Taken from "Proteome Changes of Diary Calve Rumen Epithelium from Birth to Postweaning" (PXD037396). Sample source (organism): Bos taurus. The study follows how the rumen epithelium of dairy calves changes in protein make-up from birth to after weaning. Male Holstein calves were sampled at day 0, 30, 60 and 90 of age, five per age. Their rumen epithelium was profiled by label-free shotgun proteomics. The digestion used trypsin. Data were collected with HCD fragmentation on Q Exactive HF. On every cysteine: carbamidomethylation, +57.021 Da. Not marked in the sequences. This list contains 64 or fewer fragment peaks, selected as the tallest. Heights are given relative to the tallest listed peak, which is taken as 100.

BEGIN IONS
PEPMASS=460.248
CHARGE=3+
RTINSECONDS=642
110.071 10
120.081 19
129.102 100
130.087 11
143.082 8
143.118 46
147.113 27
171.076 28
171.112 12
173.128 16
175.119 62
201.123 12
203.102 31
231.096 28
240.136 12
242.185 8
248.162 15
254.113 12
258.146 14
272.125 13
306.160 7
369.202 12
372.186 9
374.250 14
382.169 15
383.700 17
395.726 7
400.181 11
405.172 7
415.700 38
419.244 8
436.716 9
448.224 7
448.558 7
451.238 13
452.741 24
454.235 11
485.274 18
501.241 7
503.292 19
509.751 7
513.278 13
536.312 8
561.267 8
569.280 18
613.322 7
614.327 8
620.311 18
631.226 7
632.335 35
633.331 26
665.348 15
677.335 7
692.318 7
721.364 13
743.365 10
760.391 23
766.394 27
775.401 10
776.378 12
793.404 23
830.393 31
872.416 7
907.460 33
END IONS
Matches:
1. LKTEFQEEAKR | 0.99
Mods: none; Formula: C60H99N17O20; Theoretical neutral mass: 1377.7252 Da; From protein: Desmoplakin (DSP, E1BKT9); Location: 1340-1350; Species: Bos taurus; Residues whose order the peaks leave open: T3-E4, A9-K10
Assignments: imm(F) 120.081, y1+ 175.119, b2+ 242.185, y6-NH3++ 372.186, y3+ 374.250, y7++ 454.235, y4+ 503.292, y8-H2O++ 509.751, y9++ 569.280, y5-H2O+ 614.327, y5+ 632.335, y10++ 633.331, y6-NH3+ 743.365, y6+ 760.391, y7+ 907.460